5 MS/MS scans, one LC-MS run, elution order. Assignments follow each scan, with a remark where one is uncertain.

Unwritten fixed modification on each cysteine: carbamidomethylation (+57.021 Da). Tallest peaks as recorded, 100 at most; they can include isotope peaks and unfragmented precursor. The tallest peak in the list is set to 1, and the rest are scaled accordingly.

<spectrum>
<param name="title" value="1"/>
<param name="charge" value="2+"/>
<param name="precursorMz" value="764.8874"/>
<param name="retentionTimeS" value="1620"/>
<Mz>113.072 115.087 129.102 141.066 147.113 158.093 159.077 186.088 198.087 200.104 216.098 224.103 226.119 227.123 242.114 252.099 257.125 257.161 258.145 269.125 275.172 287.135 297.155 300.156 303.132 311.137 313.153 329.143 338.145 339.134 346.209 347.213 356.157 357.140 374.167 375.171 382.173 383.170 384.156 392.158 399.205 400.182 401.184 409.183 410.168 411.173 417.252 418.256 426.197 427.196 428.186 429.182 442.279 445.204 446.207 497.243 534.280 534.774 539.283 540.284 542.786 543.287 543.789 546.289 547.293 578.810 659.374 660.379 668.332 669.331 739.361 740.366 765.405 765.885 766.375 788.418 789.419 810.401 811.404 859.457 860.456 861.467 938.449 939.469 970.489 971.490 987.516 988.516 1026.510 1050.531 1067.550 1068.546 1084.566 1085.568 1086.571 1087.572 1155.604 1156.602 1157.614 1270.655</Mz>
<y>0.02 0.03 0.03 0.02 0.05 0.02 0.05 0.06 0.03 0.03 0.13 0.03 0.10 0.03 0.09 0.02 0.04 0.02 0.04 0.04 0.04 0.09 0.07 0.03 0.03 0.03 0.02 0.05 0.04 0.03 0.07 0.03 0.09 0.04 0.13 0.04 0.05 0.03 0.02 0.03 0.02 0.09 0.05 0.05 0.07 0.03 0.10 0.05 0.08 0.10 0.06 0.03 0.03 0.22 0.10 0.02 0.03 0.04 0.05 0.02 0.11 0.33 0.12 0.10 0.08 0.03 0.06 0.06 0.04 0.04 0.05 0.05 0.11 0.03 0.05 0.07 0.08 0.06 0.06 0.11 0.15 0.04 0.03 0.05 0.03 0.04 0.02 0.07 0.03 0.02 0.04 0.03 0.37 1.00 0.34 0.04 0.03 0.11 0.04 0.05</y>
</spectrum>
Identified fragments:
mz,ion
1084.566,y10
445.204,b6
374.167,b5
216.098,b3
542.786,y10^2+
446.207,b6 iso1
427.196,b6-18
356.157,b5-18
287.135,b4
159.077,b2
269.125,b4-18
257.125,int AAN
375.171,b5 iso1
383.170,int SASH
198.087,b3-18
200.104,int AGA
1155.604,y11
158.093,y1-17
141.066,b2-18
Proposed peptide: SAGASASHAANRTATR (90%)
PTMs: none
Calculated monoisotopic mass: 1527.7502 Da
Matched intensity: 23%
Neutral mass: 1527.760 Da

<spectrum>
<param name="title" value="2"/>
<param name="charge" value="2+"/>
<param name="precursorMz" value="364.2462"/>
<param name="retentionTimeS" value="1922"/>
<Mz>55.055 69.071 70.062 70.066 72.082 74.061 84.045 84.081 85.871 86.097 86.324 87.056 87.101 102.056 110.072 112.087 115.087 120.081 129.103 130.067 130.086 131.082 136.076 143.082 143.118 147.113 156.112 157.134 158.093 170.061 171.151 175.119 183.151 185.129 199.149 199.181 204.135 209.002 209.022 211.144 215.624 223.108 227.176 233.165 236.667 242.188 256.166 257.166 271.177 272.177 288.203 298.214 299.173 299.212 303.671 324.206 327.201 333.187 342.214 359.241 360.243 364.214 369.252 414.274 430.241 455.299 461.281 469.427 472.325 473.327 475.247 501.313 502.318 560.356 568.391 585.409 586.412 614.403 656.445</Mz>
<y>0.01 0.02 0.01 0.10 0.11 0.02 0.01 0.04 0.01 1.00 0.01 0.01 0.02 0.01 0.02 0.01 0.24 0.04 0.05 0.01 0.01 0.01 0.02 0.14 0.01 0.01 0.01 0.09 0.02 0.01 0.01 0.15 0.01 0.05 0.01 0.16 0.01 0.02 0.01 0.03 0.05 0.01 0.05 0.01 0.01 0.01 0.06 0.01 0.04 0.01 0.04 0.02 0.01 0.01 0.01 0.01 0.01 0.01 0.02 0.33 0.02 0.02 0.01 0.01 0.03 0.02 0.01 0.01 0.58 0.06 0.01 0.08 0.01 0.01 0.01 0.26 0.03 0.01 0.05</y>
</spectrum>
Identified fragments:
mz,ion
86.097,immonium L/I
472.325,y4
359.241,y3
585.409,y5
115.087,a2
199.181,int IL-28
175.119,y1
143.082,b2
157.134,int AI-28
473.327,y4 iso1
256.166,b3
185.129,int AI
227.176,int IL
656.445,y6
288.203,y2
271.177,y2-17
586.412,y5 iso1
360.243,y3 iso1
342.214,y3-17
158.093,y1-17
298.214,int AIL
87.101,immonium L/I iso1
455.299,y4-17
112.087,immonium R-17
236.667,y4^2+
369.252,b4
Proposed peptide: AAILALR (95%)
PTMs: none
Calculated monoisotopic mass: 726.4752 Da
Matched intensity: 80%
Neutral mass: 726.478 Da

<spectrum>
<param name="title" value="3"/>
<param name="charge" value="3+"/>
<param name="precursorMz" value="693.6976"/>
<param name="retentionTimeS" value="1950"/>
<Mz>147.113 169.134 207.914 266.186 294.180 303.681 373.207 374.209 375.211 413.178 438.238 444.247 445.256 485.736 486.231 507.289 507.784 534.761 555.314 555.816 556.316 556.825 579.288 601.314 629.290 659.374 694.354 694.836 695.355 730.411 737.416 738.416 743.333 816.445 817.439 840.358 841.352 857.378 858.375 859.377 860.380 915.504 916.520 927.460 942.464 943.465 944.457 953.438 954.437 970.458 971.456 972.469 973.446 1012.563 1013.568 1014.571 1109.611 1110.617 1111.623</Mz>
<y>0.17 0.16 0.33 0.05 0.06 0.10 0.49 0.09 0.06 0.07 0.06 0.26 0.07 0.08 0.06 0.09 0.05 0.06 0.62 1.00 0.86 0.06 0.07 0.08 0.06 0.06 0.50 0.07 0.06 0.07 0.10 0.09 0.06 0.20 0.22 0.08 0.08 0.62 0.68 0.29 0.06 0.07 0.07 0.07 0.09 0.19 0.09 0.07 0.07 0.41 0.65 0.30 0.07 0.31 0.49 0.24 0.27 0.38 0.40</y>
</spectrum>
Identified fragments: no assignments
Proposed peptide: no peptide assigned
Neutral mass: 2078.071 Da

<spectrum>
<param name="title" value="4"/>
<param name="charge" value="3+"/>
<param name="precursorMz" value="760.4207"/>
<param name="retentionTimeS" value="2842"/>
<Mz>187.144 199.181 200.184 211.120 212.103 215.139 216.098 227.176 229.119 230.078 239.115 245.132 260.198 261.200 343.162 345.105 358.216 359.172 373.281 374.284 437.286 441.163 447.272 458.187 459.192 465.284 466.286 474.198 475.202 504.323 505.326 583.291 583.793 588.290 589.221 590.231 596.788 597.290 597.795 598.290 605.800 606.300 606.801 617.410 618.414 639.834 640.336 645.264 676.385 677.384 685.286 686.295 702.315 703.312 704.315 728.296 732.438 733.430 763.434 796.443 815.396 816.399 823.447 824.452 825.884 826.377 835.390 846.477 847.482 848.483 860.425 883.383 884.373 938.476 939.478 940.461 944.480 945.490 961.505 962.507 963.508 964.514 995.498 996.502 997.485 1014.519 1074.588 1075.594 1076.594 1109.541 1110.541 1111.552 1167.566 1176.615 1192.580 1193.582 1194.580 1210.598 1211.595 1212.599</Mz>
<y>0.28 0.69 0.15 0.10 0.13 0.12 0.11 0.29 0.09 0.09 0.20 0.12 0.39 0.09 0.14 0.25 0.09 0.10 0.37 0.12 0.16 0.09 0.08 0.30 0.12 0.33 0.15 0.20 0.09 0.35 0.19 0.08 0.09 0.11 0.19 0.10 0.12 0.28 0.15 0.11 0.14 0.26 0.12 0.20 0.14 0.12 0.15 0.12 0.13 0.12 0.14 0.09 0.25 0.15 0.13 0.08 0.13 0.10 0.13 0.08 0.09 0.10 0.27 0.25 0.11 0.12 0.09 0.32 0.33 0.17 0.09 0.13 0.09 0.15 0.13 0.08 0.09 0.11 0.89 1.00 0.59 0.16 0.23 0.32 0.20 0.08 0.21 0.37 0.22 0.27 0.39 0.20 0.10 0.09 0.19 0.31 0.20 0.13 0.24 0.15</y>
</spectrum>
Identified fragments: no assignments
Proposed peptide: no peptide assigned
Neutral mass: 2278.240 Da

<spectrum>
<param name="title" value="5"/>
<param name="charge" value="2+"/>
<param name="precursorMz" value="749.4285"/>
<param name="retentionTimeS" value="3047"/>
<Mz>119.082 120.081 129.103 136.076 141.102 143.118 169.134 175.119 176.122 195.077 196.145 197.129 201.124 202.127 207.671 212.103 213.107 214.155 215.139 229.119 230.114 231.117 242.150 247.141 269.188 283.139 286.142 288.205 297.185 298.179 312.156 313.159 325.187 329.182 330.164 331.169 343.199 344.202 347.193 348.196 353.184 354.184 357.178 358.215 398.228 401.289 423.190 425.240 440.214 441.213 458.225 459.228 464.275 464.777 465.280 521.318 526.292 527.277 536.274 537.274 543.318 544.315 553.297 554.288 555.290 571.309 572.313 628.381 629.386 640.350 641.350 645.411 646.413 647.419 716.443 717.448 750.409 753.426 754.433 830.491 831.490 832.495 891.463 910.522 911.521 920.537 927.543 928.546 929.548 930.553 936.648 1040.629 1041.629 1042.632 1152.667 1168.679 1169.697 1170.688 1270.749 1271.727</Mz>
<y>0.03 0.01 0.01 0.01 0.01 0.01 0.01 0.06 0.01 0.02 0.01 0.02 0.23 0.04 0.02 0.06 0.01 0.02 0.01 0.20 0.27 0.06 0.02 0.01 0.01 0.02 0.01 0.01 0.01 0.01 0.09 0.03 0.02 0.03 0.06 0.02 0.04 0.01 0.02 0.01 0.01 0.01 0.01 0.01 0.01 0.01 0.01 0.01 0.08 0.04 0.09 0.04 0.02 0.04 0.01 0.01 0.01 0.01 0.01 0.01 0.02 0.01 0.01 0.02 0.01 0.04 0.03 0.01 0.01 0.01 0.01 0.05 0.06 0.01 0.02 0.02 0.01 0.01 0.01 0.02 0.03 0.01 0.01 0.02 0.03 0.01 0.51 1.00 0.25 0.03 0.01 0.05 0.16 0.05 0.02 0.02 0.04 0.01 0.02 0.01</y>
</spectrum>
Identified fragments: no assignments
Proposed peptide: no reliable match
Neutral mass: 1496.842 Da

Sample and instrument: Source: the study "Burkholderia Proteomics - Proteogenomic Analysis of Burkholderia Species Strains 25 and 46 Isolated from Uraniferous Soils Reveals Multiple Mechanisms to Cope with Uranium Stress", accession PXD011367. The specimen is from Burkholderia sp. H5.7(2011). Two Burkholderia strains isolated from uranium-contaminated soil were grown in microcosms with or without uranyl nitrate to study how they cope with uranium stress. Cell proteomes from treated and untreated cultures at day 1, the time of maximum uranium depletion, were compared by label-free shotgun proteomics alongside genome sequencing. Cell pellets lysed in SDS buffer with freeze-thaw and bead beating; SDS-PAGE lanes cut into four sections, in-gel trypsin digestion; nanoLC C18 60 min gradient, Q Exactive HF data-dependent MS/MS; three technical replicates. Sample details: strain: SRS-46; genome: SAMN08567954; material: cells; treatment: untreated (no uranium); dose: 0 µM uranium; time: 1 day; medium: 4 M medium with 0.04% yeast extract. Protein digestion was performed with trypsin.